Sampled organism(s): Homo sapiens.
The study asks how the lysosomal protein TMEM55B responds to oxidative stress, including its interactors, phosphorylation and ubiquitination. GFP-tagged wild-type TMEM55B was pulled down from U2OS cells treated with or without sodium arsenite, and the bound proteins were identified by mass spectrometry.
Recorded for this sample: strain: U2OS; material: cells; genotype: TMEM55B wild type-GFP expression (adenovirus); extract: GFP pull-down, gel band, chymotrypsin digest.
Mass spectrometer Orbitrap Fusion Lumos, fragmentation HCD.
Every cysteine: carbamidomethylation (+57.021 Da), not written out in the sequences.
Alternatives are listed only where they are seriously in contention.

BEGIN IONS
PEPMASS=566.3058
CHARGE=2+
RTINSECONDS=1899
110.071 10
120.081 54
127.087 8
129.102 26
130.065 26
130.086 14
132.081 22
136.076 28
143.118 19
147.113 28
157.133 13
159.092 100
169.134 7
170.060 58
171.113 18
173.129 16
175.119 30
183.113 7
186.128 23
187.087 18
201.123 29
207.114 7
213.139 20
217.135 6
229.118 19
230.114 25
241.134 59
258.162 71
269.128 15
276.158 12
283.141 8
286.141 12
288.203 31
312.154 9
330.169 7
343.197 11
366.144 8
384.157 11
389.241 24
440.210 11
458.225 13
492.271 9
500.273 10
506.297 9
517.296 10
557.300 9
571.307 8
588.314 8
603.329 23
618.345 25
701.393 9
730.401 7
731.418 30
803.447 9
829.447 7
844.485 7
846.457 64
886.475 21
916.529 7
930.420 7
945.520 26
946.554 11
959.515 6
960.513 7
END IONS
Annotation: y1 +K at 147.113, y2 +E at 276.158, y3 +L at 389.241, y4 +Q at 517.296, y5 +T at 618.345, y6 +I at 731.418, y7 +D at 846.457, y8 +V at 945.520, y1-H2O at 129.102, y1-NH3 at 130.086, y4-NH3 at 500.273, a2 at 258.162, precursor-H2O(2+) at 557.300, DIT-H2O internal at 312.154, DIT internal at 330.169, ITQ internal at 343.197, DITQ internal at 458.225, imm(W) at 159.092
Candidates, best first: {"WVDITQLEK": "99%"}
PTMs: none | Monoisotopic mass: 1130.5972 Da | Share of listed intensity explained: 39% | Cleavages seen: 8 of 8 | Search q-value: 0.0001 | Organism: Homo sapiens